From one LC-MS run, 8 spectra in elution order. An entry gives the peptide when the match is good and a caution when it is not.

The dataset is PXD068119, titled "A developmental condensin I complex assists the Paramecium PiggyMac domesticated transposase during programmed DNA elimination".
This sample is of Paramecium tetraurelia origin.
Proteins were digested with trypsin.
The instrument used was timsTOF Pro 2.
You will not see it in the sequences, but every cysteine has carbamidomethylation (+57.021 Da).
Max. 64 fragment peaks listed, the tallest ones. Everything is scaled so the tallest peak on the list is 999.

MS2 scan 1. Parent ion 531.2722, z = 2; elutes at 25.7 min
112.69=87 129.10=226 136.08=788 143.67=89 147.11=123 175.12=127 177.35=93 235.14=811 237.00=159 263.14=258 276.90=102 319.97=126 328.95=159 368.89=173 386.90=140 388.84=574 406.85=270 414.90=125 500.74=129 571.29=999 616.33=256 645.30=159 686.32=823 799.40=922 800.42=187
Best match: YVIDGPNQR
ID confidence: 85%
Other candidates: none
Formula: C46H72N14O15; Measured neutral mass: 1060.530 Da; Order taken from the database: Y1-V2, G5-Q8
What each peak is:
ion	m/z
immonium Y	136.08
y1+	175.12
a2+	235.14
b2+	263.14
y5+	571.29
y6+	686.32
y7+	799.40

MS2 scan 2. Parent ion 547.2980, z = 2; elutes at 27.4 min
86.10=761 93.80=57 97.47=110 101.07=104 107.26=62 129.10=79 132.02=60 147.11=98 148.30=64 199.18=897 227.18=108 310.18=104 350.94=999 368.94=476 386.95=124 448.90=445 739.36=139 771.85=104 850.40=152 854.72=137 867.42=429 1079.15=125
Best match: LIQDQSVYK
ID confidence: 85%
Other candidates: none
Formula: C49H80N12O16; Measured neutral mass: 1092.581 Da; Order taken from the database: D4-V7
What each peak is:
ion	m/z
immonium L/I	86.10
immonium Q	101.07
y1-H2O+	129.10
y1+	147.11
a2+	199.18
b2+	227.18
y2+	310.18
y6+	739.36
y7-NH3+	850.40
y7+	867.42

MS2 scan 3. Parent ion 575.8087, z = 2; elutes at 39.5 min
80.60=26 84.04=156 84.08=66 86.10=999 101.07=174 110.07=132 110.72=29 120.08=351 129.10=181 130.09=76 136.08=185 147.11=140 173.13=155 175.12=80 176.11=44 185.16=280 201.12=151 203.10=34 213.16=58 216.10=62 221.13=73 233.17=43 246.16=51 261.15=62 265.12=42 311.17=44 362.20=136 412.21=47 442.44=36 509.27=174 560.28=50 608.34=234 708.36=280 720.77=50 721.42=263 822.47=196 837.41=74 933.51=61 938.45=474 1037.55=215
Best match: VITEGYELAR
ID confidence: 85%
Other candidates: none
Formula: C51H83N13O17; From protein: Chromosome undetermined scaffold_1, whole genome shotgun sequence (GSPATT00000258001, Q6BFW5); Measured neutral mass: 1149.603 Da; Order taken from the database: V1-I2, G5-L8
What each peak is:
ion	m/z
immonium E-H2O	84.04
immonium L/I	86.10
immonium Y	136.08
y1+	175.12
a2+	185.16
b2+	213.16
y2+	246.16
y6+	708.36
y7+	837.41
y8+	938.45
Looks chimeric with: ISQTIVFTNK/2 at m/z 575.83, with y1+ 147.11, b2+ 201.12, y2+ 261.15, y3+ 362.20, y4+ 509.27, y5+ 608.34, y6+ 721.42, y7+ 822.47, y9+ 1037.55

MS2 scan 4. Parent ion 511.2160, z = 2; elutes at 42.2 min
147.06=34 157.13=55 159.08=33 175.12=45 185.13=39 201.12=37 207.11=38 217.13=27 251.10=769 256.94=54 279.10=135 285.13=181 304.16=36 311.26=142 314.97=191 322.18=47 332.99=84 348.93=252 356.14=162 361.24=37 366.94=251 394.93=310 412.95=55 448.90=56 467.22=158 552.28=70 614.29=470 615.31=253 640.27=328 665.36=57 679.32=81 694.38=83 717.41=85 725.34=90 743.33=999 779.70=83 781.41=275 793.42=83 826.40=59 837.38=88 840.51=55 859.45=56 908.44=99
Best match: DYEFYER
ID confidence: 90%
Other candidates: none
Formula: C47H60N10O16; Measured neutral mass: 1020.417 Da; Order taken from the database: D1-Y2
What each peak is:
ion	m/z
y1+	175.12
a2+	251.10
b2+	279.10
y2+	304.16
y3+	467.22
y4+	614.29
y5-H2O+	725.34
y5+	743.33
Looks chimeric with: IDQLTEFR/2 at m/z 511.27, with y2+ 322.18, y4+ 552.28, y5+ 665.36, y6+ 793.42, y7+ 908.44

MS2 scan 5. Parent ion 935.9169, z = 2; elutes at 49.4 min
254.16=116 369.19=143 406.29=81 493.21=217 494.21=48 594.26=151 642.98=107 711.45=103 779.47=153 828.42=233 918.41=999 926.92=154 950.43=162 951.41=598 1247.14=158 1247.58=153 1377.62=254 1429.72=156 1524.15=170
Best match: unidentified
Measured neutral mass: 1869.819 Da

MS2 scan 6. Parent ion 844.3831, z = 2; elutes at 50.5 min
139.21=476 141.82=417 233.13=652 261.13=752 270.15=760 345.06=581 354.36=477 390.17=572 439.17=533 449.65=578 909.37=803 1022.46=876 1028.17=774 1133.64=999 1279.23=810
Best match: M(+15.99)IEYLLSM(+15.99)DSDNPK
ID confidence: 75%
Other candidates: none
Measured neutral mass: 1686.752 Da
What each peak is:
ion	m/z
a2+	233.13
b2+	261.13
b3+	390.17
y8+	909.37
y9+	1022.46

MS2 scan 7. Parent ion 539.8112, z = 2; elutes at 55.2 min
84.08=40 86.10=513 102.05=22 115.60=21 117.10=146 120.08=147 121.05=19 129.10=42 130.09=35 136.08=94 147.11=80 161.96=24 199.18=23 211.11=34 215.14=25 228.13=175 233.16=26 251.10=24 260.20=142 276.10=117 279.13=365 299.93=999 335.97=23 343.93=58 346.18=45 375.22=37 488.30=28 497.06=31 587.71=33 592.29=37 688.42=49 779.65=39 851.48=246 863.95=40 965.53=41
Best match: VQYSLIDIK
ID confidence: 95%
Other candidates: none
Formula: C50H83N11O15; Measured neutral mass: 1077.608 Da; Order taken from the database: V1-Q2, S4-L5
What each peak is:
ion	m/z
immonium K-NH3	84.08
immonium L/I	86.10
y1-H2O+	129.10
y1-NH3+	130.09
immonium Y	136.08
y1+	147.11
b2-NH3+	211.11
b2+	228.13
y2+	260.20
y3+	375.22
y4+	488.30
y6+	688.42
y7+	851.48

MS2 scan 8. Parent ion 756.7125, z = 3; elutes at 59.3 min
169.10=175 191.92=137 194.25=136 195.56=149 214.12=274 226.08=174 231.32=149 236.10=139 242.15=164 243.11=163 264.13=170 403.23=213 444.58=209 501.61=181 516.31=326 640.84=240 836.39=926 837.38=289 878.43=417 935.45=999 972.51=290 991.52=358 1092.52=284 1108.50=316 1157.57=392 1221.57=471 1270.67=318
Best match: unknown
Measured neutral mass: 2267.116 Da